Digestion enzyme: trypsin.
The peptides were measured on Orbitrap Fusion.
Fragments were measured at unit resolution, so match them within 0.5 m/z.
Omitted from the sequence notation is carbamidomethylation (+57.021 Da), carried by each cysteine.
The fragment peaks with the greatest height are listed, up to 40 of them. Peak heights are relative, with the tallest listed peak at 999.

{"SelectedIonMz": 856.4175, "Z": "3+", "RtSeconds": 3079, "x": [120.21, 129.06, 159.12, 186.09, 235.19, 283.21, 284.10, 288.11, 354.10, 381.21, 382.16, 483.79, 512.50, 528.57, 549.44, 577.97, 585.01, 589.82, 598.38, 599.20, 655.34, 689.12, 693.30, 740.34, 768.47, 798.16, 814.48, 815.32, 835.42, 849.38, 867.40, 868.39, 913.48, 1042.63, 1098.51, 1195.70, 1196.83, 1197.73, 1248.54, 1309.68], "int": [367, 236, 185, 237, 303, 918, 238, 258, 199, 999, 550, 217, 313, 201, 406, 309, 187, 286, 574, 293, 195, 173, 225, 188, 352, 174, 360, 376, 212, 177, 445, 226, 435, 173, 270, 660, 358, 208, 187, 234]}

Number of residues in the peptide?
It contains 25 residues.

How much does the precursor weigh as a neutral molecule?
M = (m/z − 1.00728) × 3 = 2566.231 Da.

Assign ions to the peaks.
381.21: y(3); 1195.70: y(12); 598.38: y(12)++; 867.40: b(8); 913.48: y(9); 549.44: b(10)++; 120.21: imm F; 814.48: y(8); 1196.83: y(12) 13C; 768.47: b(7); 512.50: y(4); 577.97: b(11)++; 1098.51: y(11); 129.06: y(1)-H2O; 868.39: b(8) 13C; 655.34: b(6); 1248.54: y(13)-H2O; 849.38: b(8)-H2O

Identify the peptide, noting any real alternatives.
LM[+15.9949]AGHELVTEGFAPGQVGSSAMPHK (firm, 99%)

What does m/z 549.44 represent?
m/z 549.44 = b(10)++; the first 10 residues (LMAGHELVTE), charge 2+.

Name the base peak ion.
m/z 381.21 is due to y(3), that is, the last 3 residues (PHK), charge 1+.